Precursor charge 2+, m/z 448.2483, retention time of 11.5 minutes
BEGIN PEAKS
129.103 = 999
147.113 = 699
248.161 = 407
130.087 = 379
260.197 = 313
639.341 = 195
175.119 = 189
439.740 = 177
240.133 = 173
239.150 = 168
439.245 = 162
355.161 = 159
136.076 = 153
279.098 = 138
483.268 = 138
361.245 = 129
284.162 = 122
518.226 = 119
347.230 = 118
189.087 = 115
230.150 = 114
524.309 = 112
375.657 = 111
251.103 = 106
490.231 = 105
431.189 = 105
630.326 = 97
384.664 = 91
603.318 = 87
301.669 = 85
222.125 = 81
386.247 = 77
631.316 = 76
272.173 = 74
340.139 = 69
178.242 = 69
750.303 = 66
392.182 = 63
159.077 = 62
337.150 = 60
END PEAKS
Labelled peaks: 147.113 y1, 248.161 y2, 361.245 y3, 524.309 y4, 639.341 y5, 129.103 y1-18, 130.087 y1-17, 230.150 y2-18, 239.150 b2-18, 240.133 b2-17, 355.161 b3-17, 518.226 b4-17, 630.326 b5-18, 631.316 b5-17, 439.245 prec-18^2+, 439.740 prec-17^2+, 251.103 internal DY-28, 279.098 internal DY, 392.182 internal DYL, 136.076 imm Y
Leading candidate: QKDYLTK (very strong, 99%)
PTMs: none
Chemical formula: C40H66N10O13
Precursor mass error: +1.1 ppm
Bond coverage: 5 of 6
Observed mass: 894.482 Da
Residues whose order the peaks leave open: Q1-K2

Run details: Species of origin: Moorella thermoacetica ATCC 39073. Sample conditions: strain: ATCC 39073. Proteolytic enzyme: trypsin. Acquisition details: instrument Orbitrap Fusion Lumos, fragmentation HCD.